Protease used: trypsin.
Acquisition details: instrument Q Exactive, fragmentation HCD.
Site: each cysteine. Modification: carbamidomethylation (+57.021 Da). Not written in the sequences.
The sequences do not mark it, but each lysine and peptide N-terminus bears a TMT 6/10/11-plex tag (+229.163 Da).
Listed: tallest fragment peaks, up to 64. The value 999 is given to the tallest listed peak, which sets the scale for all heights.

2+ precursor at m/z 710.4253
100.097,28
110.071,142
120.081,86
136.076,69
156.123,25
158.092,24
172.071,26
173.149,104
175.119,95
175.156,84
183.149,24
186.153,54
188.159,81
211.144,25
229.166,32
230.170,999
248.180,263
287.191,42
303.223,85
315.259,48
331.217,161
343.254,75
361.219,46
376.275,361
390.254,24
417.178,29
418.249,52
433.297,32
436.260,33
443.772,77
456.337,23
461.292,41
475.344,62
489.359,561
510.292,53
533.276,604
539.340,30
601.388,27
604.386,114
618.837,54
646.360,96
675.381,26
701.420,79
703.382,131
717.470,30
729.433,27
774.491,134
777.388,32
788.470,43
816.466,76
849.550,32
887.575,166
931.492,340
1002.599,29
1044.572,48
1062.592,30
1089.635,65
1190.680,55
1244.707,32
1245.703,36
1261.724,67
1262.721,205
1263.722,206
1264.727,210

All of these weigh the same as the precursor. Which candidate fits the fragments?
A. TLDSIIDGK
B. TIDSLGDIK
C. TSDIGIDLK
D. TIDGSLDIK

TSDIGIDLK, option C. Matched b and y ions by option: 7 for A, 10 for B, 16 for C and 10 for D.

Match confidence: 99%
Fragment ions:
- intact tag, 230.170
- a1, 303.223
- b1, 331.217
- y1, 376.275
- a2, 390.254
- b2, 418.249
- y2, 489.359
- b3, 533.276
- y3, 604.386
- b4, 646.360
- prec-H2O++, 701.420
- b5, 703.382
- y4, 717.470
- y5, 774.491
- a6, 788.470
- b6, 816.466
- y6, 887.575
- b7, 931.492
- y7, 1002.599
- b8, 1044.572
- y8, 1089.635